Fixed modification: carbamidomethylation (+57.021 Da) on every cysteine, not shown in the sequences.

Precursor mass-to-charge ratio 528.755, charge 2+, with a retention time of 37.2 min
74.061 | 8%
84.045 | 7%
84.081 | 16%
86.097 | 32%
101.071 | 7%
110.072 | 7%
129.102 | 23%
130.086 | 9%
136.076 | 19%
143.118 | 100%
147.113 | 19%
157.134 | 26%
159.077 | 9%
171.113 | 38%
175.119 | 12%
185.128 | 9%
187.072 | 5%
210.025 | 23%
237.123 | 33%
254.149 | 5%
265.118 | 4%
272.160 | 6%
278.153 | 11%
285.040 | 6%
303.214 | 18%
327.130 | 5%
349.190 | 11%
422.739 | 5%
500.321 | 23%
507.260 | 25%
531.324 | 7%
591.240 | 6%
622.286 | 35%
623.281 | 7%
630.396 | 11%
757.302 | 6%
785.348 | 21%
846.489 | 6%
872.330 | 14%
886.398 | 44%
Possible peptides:
- AVTYDGTAMK (99%)
Modifications: none | Share of listed intensity explained: 64% | Bonds covered: 7 of 9 | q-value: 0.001 | Protein match: Uncharacterized protein (PBR_1732, D8DW11) | Location: 27-36 | Order not fixed by the main ion series: A1-V2, G6-T7
Identified fragments: 147.113 -> y1 +K, 278.153 -> y2 +M, 349.190 -> y3 +A, 507.260 -> y5 +GT, 622.286 -> y6 +D, 785.348 -> y7 +Y, 886.398 -> y8 +T, 171.113 -> b2 +AV, 272.160 -> b3 +T, 129.102 -> y1-H2O, 130.086 -> y1-NH3, 254.149 -> b3-H2O, 143.118 -> a2, 159.077 -> int. GT, 237.123 -> int. TY-CO, 265.118 -> int. TY, 74.061 -> imm T, 84.081 -> imm K-NH3, 136.076 -> imm Y

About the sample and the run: The sample is from Segatella baroniae B14. Sample conditions: strain: B14; material: cells; medium: M2-B. Proteins were cut into peptides with trypsin. Fragmentation was carried out by HCD, with Q Exactive HF as the instrument.